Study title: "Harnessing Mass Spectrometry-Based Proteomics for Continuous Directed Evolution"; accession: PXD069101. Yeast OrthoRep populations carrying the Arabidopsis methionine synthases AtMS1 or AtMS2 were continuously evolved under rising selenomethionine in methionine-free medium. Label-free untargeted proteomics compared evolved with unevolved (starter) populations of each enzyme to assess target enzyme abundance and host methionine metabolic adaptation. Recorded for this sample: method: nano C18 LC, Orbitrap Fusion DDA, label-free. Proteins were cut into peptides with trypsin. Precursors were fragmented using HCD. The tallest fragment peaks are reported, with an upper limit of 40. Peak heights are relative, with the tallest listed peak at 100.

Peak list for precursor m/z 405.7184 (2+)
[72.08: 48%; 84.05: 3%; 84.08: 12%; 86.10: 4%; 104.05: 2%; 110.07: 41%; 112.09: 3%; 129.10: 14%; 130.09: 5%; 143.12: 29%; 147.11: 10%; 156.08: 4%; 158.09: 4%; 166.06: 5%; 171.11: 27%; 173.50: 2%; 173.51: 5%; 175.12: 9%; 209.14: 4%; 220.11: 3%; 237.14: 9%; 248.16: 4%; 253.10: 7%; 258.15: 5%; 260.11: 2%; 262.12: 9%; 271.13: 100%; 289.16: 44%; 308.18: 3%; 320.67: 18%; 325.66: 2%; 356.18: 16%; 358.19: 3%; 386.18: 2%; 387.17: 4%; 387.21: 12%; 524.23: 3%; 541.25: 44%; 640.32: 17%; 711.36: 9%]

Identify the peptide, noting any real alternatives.
VAVHN[Deamidated]GGR, probability 0.98

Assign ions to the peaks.
V immonium (72.08), H immonium (110.07), R-NH3 immonium (112.09), a2 (143.12), y1-NH3 (158.09), b2 (171.11), y1 (175.12), int(VH-CO) (209.14), int(VH) (237.14), int(HN[Deamidated]) (253.10), y5 2+ (271.13), y3 (289.16), int(AVH) (308.18), y6 2+ (320.67), y7 2+ (356.18), y4-H2O (386.18), y4-NH3 (387.17), y5-NH3 (524.23), y5 (541.25), y6 (640.32), y7 (711.36)

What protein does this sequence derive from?
Large ribosomal subunit protein uL6A (RPL9A, P05738), residues 55 to 62.